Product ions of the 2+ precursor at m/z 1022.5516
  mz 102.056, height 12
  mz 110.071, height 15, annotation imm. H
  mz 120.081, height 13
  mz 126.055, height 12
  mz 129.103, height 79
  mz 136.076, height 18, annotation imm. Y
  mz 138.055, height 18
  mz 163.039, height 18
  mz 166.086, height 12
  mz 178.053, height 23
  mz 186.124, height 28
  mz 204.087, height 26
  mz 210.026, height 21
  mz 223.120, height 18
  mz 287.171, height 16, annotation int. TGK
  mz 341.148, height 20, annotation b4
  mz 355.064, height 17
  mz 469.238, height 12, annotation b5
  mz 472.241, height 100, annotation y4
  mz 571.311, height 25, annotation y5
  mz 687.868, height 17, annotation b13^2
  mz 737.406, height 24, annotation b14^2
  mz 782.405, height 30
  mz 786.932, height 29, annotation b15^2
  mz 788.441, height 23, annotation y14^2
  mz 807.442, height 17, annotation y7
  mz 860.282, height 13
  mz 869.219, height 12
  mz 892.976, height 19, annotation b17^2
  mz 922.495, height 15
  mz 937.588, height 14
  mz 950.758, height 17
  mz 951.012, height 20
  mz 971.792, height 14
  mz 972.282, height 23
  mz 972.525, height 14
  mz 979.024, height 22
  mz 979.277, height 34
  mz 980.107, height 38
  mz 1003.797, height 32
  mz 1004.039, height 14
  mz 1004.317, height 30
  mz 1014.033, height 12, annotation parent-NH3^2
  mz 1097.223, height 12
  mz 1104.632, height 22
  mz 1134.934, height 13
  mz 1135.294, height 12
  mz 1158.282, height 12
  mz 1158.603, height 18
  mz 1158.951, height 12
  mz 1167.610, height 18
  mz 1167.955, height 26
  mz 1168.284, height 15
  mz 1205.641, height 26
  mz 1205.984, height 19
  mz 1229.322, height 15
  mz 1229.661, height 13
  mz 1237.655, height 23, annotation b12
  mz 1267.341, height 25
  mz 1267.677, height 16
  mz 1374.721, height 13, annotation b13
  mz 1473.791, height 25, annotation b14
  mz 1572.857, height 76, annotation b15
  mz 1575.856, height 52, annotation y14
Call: [Gln->pyro-Glu]-QATGKPPQYIAVHVVPDQL - high
PTMs: cyclisation to pyroglutamate on the N-terminus; Formula: C94H146N24O27; Protein: Macrophage migration inhibitory factor (MIF, P14174); Position in protein: 29-47; Protein's organism: Homo sapiens

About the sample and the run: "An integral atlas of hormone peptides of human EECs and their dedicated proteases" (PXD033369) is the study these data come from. Organism: Homo sapiens. The peptides under study were measured in the absence of a protease digestion step. The measurements were made on Orbitrap Exploris 480.